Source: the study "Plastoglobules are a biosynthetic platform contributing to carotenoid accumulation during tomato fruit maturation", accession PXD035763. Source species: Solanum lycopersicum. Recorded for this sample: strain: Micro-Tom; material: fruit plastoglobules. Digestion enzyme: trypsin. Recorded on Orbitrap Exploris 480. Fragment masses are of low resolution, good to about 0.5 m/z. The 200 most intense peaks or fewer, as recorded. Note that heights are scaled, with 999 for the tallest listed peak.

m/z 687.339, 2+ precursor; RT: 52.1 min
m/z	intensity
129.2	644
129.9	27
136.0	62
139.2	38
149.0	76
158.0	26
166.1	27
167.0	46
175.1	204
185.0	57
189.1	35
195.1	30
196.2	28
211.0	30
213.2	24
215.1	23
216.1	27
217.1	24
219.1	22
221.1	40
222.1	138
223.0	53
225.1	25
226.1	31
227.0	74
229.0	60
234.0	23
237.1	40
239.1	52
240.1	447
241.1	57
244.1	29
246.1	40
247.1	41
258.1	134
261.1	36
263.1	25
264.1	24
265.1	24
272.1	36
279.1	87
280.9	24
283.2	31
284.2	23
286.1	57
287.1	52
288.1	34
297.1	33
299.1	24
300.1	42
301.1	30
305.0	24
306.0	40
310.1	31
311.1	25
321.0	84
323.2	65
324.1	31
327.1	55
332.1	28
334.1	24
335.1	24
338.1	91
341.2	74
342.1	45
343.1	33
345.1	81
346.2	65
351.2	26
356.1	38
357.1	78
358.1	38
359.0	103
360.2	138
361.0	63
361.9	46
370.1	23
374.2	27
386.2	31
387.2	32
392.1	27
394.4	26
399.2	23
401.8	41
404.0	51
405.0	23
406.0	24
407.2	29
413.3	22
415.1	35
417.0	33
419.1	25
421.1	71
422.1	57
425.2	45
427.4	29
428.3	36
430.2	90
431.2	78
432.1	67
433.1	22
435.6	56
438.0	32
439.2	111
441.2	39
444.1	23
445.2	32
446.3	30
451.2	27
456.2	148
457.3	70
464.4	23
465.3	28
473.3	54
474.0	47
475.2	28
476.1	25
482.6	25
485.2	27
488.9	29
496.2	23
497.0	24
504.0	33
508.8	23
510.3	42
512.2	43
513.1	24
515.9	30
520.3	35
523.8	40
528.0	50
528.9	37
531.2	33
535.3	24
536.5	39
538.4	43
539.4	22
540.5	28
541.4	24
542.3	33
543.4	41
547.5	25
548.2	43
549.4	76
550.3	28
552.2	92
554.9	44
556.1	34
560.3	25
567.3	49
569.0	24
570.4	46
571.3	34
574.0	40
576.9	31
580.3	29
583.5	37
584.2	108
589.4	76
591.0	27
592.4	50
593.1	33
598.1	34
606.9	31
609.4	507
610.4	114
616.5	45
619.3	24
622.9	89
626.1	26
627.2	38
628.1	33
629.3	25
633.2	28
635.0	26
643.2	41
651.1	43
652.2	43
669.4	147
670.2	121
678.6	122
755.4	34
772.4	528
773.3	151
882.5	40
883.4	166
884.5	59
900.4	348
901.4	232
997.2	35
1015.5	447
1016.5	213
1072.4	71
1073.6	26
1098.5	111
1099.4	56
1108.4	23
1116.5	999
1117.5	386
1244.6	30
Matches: {"EKTDQYGLTYR": "99%"}
Modifications: none
Chemical formula: C60H92N16O21
Matched intensity: 45%
Bond coverage: 10 of 10
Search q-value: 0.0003
Protein's organism: Solanum lycopersicum
Residues whose order the peaks leave open: none
Peak assignments:
y9+ 1116.5
y6+ 772.4
y5+ 609.4
b2-H2O+ 240.1
y8+ 1015.5
y9+ isotope 1117.5
y7+ 900.4
y7+ isotope 901.4
y8+ isotope 1016.5
y1+ 175.1
y7-NH3+ 883.4
y6+ isotope 773.3
b4-H2O+ 456.2
b2+ 258.1
parent-H2O++ 678.6
y5+ isotope 610.4
y9-H2O+ 1098.5
y3+ 439.2
b5-H2O+ 584.2
b3+ 359.0
y4+ 552.2
y2+ 338.1
y10++ 622.9
b3-H2O+ 341.2
Y immonium 136.0
y7-NH3+ isotope 884.5
y7-H2O+ 882.5
y10+ 1244.6